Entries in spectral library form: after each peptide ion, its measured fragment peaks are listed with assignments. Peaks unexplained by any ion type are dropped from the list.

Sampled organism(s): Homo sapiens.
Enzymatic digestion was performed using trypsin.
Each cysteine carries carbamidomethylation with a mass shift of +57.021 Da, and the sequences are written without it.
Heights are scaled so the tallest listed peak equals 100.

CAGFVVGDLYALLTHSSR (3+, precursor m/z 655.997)
289.096 [50] b3
436.160 [29] b4
486.241 [47] y4
587.289 [75] y5
666.845 [62] y12++
700.371 [100] y6
813.459 [47] y7
884.488 [49] y8
1047.551 [66] y9
1431.769 [87] y13
1530.824 [50] y14
1965.986 [28] prec
P(correct): 0.99

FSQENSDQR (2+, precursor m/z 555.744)
303.174 [17] y2
363.164 [13] b3
418.207 [18] y3
619.277 [90] y5
730.322 [13] y6-H2O
748.321 [100] y6
858.375 [39] y7-H2O
859.363 [23] y7-NH3
876.373 [61] y7
945.389 [30] y8-H2O
963.413 [71] y8
P(correct): 0.99